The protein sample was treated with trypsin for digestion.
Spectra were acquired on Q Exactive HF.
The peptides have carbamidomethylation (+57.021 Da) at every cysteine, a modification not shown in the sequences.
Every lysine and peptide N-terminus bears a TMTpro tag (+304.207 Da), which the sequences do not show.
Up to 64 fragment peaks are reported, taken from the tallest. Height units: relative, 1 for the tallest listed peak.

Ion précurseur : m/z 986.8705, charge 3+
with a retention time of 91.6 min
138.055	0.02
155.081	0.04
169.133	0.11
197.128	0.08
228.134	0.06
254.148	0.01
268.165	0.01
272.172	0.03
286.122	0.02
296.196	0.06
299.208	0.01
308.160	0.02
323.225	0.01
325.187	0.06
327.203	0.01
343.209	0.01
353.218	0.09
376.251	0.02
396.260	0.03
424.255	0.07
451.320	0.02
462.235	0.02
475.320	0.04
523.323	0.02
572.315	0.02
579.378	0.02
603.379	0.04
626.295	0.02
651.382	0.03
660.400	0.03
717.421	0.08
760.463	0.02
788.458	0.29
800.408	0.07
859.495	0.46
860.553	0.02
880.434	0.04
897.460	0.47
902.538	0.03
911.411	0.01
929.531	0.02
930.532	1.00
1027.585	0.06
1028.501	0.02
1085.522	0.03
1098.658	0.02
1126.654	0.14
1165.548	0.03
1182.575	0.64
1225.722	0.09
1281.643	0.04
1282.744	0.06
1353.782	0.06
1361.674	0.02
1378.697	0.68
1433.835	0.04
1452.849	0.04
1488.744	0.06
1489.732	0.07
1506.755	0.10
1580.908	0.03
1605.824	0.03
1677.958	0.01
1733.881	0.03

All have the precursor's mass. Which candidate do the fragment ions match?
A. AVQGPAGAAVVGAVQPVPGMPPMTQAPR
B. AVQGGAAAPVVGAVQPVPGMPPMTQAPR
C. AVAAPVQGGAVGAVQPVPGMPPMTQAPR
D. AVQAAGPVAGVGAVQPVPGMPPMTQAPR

B fits best. Count the b and y ions that match: 25 for A, 29 for B, 22 for C and 23 for D.

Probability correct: 0.99
Peak labels: internal PG = 155.08 | internal PV-CO = 169.13 | internal PV = 197.13 | internal VQ = 228.13 | internal VPG = 254.15 | internal APV = 268.17 | y2 = 272.17 | internal PGM = 286.12 | internal PVV = 296.20 | internal VQP = 325.19 | internal VVGA = 327.20 | y3 = 343.21 | internal PVVG = 353.22 | b1 = 376.25 | internal VQPV = 424.26 | b2 = 475.32 | internal PVVGAV = 523.32 | y5 = 572.32 | b3 = 603.38 | internal PPMTQA = 626.30 | b4 = 660.40 | b5 = 717.42 | a6 = 760.46 | b6 = 788.46 | y7 = 800.41 | b7 = 859.50 | y8-NH3 = 880.43 | y8 = 897.46 | a8 = 902.54 | b8 = 930.53 | b9 = 1027.59 | y9 = 1028.50 | y10 = 1085.52 | a10 = 1098.66 | b10 = 1126.65 | y11-NH3 = 1165.55 | y11 = 1182.58 | b11 = 1225.72 | y12 = 1281.64 | b12 = 1282.74 | b13 = 1353.78 | y13-NH3 = 1361.67 | y13 = 1378.70 | b14 = 1452.85 | y14-H2O = 1488.74 | y14-NH3 = 1489.73 | y14 = 1506.76 | b15 = 1580.91 | y15 = 1605.82 | b16 = 1677.96 | y17 = 1733.88